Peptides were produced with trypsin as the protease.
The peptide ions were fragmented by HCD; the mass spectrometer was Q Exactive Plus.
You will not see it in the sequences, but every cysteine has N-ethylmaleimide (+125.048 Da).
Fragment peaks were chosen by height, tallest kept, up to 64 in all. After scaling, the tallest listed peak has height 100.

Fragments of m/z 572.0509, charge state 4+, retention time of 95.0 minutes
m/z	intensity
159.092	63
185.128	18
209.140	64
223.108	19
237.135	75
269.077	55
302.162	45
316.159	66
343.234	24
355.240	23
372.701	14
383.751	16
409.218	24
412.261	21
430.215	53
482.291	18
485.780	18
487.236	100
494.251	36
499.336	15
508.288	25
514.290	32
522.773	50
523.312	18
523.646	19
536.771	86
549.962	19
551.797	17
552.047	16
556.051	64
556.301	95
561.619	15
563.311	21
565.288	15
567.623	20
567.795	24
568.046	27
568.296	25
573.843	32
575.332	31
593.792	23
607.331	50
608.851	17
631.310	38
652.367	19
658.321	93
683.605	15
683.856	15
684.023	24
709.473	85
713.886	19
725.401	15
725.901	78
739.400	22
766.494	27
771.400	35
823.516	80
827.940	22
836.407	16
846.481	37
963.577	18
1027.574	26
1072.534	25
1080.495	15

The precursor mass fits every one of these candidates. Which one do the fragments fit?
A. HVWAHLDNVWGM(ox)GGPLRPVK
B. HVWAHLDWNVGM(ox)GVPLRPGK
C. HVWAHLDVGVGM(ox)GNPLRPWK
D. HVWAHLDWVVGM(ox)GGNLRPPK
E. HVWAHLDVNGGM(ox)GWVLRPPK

Answer A: HVWAHLDNVWGM(ox)GGPLRPVK.

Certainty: 0.99
Matched peaks:
- 343.234: y3
- 499.336: y4
- 709.473: y6
- 355.240: y6++
- 766.494: y7
- 383.751: y7++
- 823.516: y8
- 412.261: y8++
- 485.780: y9++
- 1027.574: y10
- 514.290: y10++
- 607.331: y11++
- 713.886: y13++
- 771.400: y14++
- 827.940: y15++
- 237.135: b2
- 494.251: b4
- 631.310: b5
- 316.159: b5++
- 372.701: b6++
- 430.215: b7++
- 487.236: b8++
- 1072.534: b9
- 536.771: b9++
- 658.321: b11++
- 963.577: y10-CH4SO
- 482.291: y10-CH4SO++
- 575.332: y11-CH4SO++
- 739.400: y14-CH4SO++
- 209.140: a2
- 556.051: precursor-CH4SO++++
- 567.795: precursor-NH3++++
- 159.092: imm W
- 556.301: precursor-CH4SO++++ isotope
- 568.046: precursor-NH3++++ isotope
- 568.296: precursor-NH3++++ 2nd isotope